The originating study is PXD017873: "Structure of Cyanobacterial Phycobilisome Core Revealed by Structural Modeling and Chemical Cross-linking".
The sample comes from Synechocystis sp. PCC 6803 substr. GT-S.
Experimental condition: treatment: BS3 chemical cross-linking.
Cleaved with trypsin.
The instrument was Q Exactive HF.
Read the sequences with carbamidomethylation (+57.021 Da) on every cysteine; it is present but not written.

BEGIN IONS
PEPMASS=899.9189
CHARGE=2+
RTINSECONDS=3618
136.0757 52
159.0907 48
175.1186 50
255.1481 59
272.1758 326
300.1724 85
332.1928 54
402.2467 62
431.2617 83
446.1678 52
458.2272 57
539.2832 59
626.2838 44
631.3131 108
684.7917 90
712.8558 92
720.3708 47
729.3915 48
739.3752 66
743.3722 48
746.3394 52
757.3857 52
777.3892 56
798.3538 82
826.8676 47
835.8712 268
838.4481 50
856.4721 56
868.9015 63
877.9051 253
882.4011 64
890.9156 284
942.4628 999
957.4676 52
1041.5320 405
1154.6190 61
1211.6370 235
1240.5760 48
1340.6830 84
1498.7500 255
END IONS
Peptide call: MQDAITAVINSADVQGK plus a calcium ion in place of two protons (+37.947 Da), site not determined (confidence 0.40)
Assigned peaks: {"332.1928": "y3", "431.2617": "y4", "1240.5760": "y12", "712.8558": "y14^2", "446.1678": "b4", "890.9156": "p-18^2"}